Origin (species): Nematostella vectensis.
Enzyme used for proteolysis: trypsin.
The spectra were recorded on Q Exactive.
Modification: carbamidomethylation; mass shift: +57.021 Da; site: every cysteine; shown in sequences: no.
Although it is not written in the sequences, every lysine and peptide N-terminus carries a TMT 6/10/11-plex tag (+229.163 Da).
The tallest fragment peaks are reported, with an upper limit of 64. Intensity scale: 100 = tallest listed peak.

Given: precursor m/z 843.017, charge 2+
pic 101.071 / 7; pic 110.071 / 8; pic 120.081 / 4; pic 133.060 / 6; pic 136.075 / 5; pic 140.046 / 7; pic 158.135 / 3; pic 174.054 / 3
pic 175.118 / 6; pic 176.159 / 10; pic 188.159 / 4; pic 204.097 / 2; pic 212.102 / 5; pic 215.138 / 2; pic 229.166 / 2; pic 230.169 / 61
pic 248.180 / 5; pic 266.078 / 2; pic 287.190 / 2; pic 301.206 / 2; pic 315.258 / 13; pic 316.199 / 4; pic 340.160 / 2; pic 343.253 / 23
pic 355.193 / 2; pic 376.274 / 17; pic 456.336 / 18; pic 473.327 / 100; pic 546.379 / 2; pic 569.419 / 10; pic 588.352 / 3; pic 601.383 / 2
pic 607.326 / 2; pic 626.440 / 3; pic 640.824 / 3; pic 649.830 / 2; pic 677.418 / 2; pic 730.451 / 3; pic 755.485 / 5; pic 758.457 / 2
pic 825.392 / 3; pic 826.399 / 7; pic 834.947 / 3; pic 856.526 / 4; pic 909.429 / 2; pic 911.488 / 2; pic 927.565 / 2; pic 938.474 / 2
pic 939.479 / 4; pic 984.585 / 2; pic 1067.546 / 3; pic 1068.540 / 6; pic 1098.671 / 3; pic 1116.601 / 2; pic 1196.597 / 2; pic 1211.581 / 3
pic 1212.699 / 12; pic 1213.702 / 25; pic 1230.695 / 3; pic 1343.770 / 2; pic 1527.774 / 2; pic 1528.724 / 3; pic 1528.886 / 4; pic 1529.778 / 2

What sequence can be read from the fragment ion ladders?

The uncharged mass of the precursor at m/z 843.017 (2+) is 1684.019 Da.

The y-ion series, read from the C-terminus, with a start of 19.018 (water plus a proton):
y1 376.274: +357.256 = K(+229.16)
y2 473.327: +97.053 = P
y3 588.352: +115.025 = D
y5 758.457: +170.105 = a mass that would fit A + V, or G + L/I
y ion 1116.601: +358.144 = residues left unassigned
Going from the last y ion to the whole peptide (MH+): 568.43 = residues left unassigned

The b-ion series, read from the N-terminus, with a start of 1.007 (one proton):
b1 343.253: +342.246 = L/I with the terminal +229.16
b2 456.336: +113.083 = L/I
b3 569.419: +113.083 = L/I
b4 626.440: +57.021 = G
b5 755.485: +129.045 = E
b6 856.526: +101.041 = T
b7 927.565: +71.039 = A
b8 984.585: +57.020 = G
b10 1212.699: +228.114 = a mass that would fit D + L/I, or E + V
From: last b ion; to: whole peptide (MH+ - H2O); difference: 454.32 = a mass that would fit K(+229.16) + P

Given the precursor mass, the b ion at 984.585 and the y ion at 588.352 break bonds that are 113.10 apart: L/I

Sequence matched: ILLGETAGLDPK (theoretical mass 1684.018 Da). The ladders do not distinguish L from I.

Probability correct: 99%
Assignments: y1 (376.27), y2 (473.33), y3 (588.35), y5 (758.46), y9 (1116.60), b1 (343.25), b2 (456.34), b3 (569.42), b4 (626.44), b5 (755.49), b6 (856.53), b7 (927.57), b8 (984.59), b10 (1212.70), a1 (315.26), tag ion (230.17)